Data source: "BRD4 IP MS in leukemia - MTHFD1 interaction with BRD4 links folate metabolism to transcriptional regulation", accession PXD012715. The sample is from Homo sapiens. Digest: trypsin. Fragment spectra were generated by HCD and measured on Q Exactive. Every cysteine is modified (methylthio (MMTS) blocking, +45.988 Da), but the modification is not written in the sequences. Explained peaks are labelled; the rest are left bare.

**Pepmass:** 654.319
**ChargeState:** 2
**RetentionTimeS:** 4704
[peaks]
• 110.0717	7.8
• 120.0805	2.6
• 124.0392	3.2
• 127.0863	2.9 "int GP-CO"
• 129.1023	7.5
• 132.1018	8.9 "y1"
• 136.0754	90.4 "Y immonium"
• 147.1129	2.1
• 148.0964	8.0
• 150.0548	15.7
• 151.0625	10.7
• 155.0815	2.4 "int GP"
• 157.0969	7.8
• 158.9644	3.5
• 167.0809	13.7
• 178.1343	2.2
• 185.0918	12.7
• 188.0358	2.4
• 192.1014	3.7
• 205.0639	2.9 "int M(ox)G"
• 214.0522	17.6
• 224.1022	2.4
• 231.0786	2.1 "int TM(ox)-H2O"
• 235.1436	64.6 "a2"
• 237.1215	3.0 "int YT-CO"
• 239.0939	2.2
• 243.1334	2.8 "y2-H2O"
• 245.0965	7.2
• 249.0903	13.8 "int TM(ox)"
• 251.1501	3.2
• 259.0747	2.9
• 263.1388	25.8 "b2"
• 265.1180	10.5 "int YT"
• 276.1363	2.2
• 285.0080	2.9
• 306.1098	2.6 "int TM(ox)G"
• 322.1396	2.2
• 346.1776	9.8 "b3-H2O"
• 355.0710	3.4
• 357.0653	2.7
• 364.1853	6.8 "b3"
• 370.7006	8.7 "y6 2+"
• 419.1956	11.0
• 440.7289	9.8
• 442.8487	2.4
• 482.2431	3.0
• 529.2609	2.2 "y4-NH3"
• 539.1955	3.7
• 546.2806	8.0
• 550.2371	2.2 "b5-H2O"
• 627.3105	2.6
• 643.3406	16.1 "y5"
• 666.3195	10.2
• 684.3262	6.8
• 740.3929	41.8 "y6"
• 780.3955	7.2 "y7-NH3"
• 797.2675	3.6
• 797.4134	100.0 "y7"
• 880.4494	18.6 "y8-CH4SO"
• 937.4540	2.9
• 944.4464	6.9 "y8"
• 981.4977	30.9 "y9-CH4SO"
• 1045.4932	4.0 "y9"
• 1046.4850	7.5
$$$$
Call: VYTM(ox)GPPREEL
Probability correct: 0.99
Also possible: nothing close
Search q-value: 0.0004 | Peptide ends: one end was not made by the enzyme